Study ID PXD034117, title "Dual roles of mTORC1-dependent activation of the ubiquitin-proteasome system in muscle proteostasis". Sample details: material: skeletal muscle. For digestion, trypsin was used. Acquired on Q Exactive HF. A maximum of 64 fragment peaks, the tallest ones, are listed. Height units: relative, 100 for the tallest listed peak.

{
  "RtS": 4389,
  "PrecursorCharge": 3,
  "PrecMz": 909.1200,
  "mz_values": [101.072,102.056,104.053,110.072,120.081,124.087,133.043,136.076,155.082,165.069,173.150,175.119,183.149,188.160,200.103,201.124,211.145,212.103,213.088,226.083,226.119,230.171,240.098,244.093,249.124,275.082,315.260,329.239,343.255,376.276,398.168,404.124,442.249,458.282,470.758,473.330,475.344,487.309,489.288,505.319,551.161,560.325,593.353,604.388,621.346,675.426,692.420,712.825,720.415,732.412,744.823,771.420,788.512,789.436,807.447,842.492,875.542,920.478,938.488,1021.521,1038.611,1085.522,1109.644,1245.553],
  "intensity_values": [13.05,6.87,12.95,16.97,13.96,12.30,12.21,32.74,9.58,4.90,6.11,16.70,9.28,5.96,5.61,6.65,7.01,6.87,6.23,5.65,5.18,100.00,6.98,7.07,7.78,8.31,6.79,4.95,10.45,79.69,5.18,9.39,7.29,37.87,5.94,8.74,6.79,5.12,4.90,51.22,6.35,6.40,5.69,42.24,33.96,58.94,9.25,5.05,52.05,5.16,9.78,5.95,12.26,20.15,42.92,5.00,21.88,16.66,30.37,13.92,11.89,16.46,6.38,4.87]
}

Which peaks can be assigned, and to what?
101.072 is imm Q | 102.056 is imm E | 104.053 is imm M | 133.043 is imm C(cam) | 136.076 is imm Y | 200.103 is QA internal | 201.124 is SI internal | 226.083 is NE-H2O internal | 230.171 is cleaved tag | 244.093 is NE internal | 275.082 is C[Carbamidomethyl]N internal | 315.260 is a(1) | 343.255 is b(1) | 376.276 is y(1) | 404.124 is C[Carbamidomethyl]NE internal | 458.282 is b(2) | 487.309 is y(2)-H2O | 505.319 is y(2) | 551.161 is M[Oxidation]C[Carbamidomethyl]NE internal | 593.353 is a(3) | 604.388 is y(3) | 621.346 is b(3) | 675.426 is y(4) | 692.420 is a(4) | 720.415 is b(4) | 788.512 is y(5) | 789.436 is b(5)-H2O | 807.447 is b(5) | 875.542 is y(6) | 920.478 is b(6)-H2O | 938.488 is b(6) | 1021.521 is b(7)-CH4SO | 1038.611 is y(7) | 1085.522 is b(7) | 1109.644 is y(8) | 1245.553 is b(8)

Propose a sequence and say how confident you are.
[TMT6plex]-LDYVSMM[Oxidation]C[Carbamidomethyl]NEQAYSIAVEK[TMT6plex] (0.99)

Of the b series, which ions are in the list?
b1, b2, b3, b4, b5, b6, b7 and b8.

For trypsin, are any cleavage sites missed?
No site was missed.

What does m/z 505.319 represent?
That's y(2) at m/z 505.319, in other words the last 2 residues (EK), charge 1+.